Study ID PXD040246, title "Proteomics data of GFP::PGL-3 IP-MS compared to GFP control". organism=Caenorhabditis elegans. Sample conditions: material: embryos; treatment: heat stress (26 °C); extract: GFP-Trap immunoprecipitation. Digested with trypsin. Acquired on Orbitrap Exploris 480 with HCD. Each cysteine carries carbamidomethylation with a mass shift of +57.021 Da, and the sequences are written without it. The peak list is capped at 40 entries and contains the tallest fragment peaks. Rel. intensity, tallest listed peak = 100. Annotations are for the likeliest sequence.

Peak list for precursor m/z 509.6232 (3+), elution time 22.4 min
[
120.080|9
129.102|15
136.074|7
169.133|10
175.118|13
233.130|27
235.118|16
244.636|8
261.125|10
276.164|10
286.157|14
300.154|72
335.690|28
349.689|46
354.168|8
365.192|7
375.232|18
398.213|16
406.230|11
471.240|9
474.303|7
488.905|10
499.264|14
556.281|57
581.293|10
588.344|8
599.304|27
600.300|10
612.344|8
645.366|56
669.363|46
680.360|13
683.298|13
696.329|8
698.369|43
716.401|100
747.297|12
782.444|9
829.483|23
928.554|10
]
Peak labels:
m/z 175.118: y1 +R
m/z 276.164: y2 +T
m/z 375.232: y3 +V
m/z 474.303: y4 +V
m/z 588.344: y5 +N
m/z 645.366: y6 +G
m/z 716.401: y7 +A
m/z 829.483: y8 +I
m/z 928.554: y9 +V
m/z 235.118: b2 +HP
m/z 471.240: b4 +HV
m/z 599.304: b5 +Q
m/z 300.154: b5^2
m/z 698.369: b6 +V
m/z 349.689: b6^2
m/z 406.230: b7^2 +I
m/z 354.168: b3-H2O
m/z 581.293: b5-H2O
m/z 680.360: b6-H2O
m/z 365.192: int. HVQ
Best match: HPHVQVIAGNVVTR
Chance of being right: 99%
Formula: C67H111N23O18; Theoretical neutral mass: 1525.8477 Da; Explained intensity: 61%; Precursor neutral mass: 1525.848 Da; Stretches of unproven order: H1-P2, H3-V4